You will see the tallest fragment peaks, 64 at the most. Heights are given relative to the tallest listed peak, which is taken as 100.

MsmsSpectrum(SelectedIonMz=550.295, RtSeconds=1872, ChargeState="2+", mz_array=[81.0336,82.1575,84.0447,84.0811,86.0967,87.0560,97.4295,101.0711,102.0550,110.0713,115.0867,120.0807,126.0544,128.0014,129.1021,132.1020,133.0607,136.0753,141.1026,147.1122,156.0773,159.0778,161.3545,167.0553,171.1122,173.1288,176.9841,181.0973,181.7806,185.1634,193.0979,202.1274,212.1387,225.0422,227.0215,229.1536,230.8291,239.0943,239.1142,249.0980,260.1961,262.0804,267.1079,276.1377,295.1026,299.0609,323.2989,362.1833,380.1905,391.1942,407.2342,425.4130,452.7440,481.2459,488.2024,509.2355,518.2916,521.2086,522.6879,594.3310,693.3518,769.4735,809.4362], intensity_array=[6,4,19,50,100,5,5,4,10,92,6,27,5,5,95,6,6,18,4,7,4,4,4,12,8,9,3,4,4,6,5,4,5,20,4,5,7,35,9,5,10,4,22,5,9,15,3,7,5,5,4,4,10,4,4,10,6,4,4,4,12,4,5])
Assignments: 86.0967 -> immonium L/I, 110.0713 -> immonium H, 84.0811 -> immonium K-NH3, 267.1079 -> b2, 84.0447 -> immonium E-H2O, 693.3518 -> b6, 509.2355 -> b4, 102.0550 -> immonium E, 260.1961 -> y2, 239.1142 -> a2, 362.1833 -> b3-H2O, 132.1020 -> y1, 518.2916 -> p-CH4SO++, 249.0980 -> b2-H2O, 380.1905 -> b3, 407.2342 -> y3
What it could be:
  HEIELAM(+15.99)KL, 99%
Mods: oxidation on M7
Molecular formula: C48H82N12O15S
Calculated mass: 1098.5743 Da
Intensity explained: 46%
From protein: RUN and FYVE domain-containing protein 2 (RUFY2, Q8WXA3)
Position in protein: 327-335
Precursor neutral mass: 1098.575 Da

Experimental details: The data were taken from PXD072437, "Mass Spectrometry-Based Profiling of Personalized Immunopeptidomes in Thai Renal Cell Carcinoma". Sampled organism(s): Homo sapiens. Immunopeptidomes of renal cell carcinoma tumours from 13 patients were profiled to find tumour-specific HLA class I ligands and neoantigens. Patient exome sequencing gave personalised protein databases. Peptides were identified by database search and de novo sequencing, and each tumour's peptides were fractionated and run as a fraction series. Experimental condition: material: kidney tumour tissue; clinical group: renal cell carcinoma; extract: HLA class I immunopeptides (W6/32 immunoprecipitation); fraction: 5. The peptides were not produced by a protease digestion step. Acquisition was done on Q Exactive HF.